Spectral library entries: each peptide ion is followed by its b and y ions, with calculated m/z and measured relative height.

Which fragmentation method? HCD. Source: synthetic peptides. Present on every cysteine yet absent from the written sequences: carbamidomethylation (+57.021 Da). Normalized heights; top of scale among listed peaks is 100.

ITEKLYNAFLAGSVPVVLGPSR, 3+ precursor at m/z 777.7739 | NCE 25
175.119=1 = y1
215.139=3 = b2
359.204=3 = y3
412.753=25 = y8++
416.225=11 = y4
462.287=2 = y9++
467.256=4 = b8++
529.309=6 = y5
540.790=10 = b9++
585.361=1 = b5
597.332=15 = b10++
628.378=5 = y6
632.850=11 = b11++
661.361=6 = b12++
704.877=5 = b13++
727.446=2 = y7
748.424=2 = b6
754.411=1 = b14++
824.499=100 = y8
862.467=1 = b7
923.567=4 = y9
933.504=8 = b8
1010.599=4 = y10
1067.621=12 = y11
1080.572=11 = b9
1138.658=6 = y12
1193.656=4 = b10
1251.742=1 = y13
1264.694=2 = b11
1408.747=1 = b13
1507.816=3 = b14

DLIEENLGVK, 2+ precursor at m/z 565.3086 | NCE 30
147.113=18 = y1
229.118=60 = b2
246.181=2 = y2
303.203=8 = y3
342.202=8 = b3
416.287=3 = y4
451.253=20 = y8++
530.330=9 = y5
659.372=36 = y6
788.415=100 = y7
901.499=65 = y8

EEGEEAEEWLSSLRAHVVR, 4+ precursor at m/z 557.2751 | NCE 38
175.119=45 = y1
255.661=1 = y4++
259.092=19 = b2
274.187=4 = y2
316.114=16 = b3
342.205=2 = y9+++
369.230=4 = y6++
373.256=4 = y3
425.772=4 = y7++
445.157=5 = b4
469.288=15 = y8++
510.315=6 = y4
512.804=100 = y9++
569.346=80 = y10++
574.199=2 = b5
581.352=13 = y5
645.236=4 = b6
662.386=49 = y11++
726.907=25 = y12++
791.428=13 = y13++
826.947=8 = y14++
891.468=5 = y15++

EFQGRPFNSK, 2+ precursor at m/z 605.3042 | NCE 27
147.113=35 = y1
234.145=51 = y2
277.118=21 = b2
348.188=25 = y3
405.177=5 = b3
467.249=69 = y8++
532.251=14 = b9++
540.783=100 = y9++
592.309=61 = y5
618.299=45 = b5
805.432=87 = y7
862.421=19 = b7
933.490=91 = y8
976.464=45 = b8
1063.496=45 = b9

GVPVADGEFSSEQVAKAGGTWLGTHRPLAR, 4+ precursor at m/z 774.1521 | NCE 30
157.097=6 = b2
175.119=5 = y1
254.150=10 = b3
353.218=3 = b4
424.255=4 = b5
540.974=3 = y15+++
564.653=2 = y16+++
640.362=3 = y18+++
682.881=3 = y12++
683.376=6 = y19+++
711.392=17 = y13++
712.387=9 = y20+++
725.346=2 = b8
741.398=16 = y21+++
746.910=21 = y14++
790.421=25 = y22+++
810.958=10 = y15++
833.435=8 = y23+++
846.476=21 = y16++
852.442=33 = y24+++
890.784=38 = y25+++
896.010=8 = y17++
914.463=100 = y26+++
947.486=17 = y27+++
960.040=6 = y18++
979.837=21 = y28+++
1024.561=5 = y19++
1068.077=5 = y20++
1111.593=8 = y21++
1185.127=4 = y22++
1371.191=2 = y26++

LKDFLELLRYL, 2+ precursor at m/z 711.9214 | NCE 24
132.102=3 = y1
242.186=55 = b2
295.165=15 = y2
357.213=33 = b3
451.266=32 = y3
504.282=18 = b4
564.350=29 = y4
564.842=39 = b9++
617.366=20 = b5
646.374=32 = b10++
655.379=61 = y10++
677.434=32 = y5
746.408=13 = b6
806.477=53 = y6
859.492=11 = b7
919.561=33 = y7
972.576=10 = b8
1066.630=30 = y8
1128.678=7 = b9
1181.656=100 = y9
1309.751=2 = y10